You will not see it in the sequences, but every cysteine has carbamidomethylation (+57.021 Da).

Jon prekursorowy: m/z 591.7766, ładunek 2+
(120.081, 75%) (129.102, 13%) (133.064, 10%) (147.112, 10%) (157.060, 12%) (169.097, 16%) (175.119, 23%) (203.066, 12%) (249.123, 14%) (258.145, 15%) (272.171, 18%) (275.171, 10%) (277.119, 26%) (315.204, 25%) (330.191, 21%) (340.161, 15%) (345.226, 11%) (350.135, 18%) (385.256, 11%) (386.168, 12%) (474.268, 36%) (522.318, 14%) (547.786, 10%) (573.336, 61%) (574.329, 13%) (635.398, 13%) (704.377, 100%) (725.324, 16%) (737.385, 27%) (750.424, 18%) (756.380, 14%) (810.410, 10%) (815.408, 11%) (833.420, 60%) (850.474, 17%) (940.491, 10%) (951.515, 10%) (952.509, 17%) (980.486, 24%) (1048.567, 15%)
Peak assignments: 175.119 = y1, 345.226 = y3, 474.268 = y4, 573.336 = y5, 704.377 = y6, 833.420 = y7, 980.486 = y8, 203.066 = b2, 350.135 = b3, 815.408 = y7-H2O, 249.123 = internal-FE-CO, 277.119 = internal-FE, 120.081 = imm. F
Best match: SDFEMVEVAR (confidence 99%)
Monoisotopic mass: 1181.5387 Da
Precursor error: -0.0 ppm
Intensity explained: 54%
Bonds covered: 7 of 9
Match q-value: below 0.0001
Residues the ladder does not order: S1-D2, V8-A9

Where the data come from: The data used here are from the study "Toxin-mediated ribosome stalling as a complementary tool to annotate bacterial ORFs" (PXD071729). Material from Mycobacterium tuberculosis H37Rv was analysed. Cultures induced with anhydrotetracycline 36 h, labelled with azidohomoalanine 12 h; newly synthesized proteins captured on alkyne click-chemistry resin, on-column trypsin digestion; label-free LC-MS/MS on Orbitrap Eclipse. The protease used was trypsin. Spectra were acquired on Orbitrap Eclipse.